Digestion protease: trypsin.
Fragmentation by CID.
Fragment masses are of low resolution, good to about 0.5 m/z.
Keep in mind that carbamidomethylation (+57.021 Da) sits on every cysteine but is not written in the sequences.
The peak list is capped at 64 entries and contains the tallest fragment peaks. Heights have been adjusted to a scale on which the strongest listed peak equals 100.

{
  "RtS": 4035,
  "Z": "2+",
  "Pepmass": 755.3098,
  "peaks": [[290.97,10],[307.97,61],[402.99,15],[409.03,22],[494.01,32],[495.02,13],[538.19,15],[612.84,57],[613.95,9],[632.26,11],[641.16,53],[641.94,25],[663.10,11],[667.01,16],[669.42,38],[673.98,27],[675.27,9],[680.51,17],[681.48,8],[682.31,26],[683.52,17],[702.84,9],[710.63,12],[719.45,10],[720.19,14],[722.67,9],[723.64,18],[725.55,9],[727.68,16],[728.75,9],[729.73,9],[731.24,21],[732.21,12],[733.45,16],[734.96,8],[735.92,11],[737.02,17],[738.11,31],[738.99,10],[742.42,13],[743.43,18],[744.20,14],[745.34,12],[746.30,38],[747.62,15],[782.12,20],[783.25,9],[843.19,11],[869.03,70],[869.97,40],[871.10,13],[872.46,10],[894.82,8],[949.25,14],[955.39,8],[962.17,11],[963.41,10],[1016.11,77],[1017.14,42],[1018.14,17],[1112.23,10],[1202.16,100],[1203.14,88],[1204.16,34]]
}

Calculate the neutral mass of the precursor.
Neutral mass = 2 × (m/z − 1.00728) = 1508.605 Da.

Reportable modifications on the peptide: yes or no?
No, none.

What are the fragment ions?
ion	m/z
y3+	409.03
y4+	538.19
y5+	667.01
y6+	782.12
y7+	869.03
y8+	1016.11
y9+	1202.16
b2+	307.97
b3+	494.01
b4+	641.16
b6+	843.19
prec-H2O++	746.30
b3+ M+1	495.02
y6+ M+1	783.25
y7+ M+1	869.97
y8+ M+1	1017.14
y9+ M+1	1203.14

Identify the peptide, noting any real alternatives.
FCWFSDEEFSR, probability 0.99

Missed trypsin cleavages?
No site was missed.

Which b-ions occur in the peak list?
b2, b3, b4 and b6.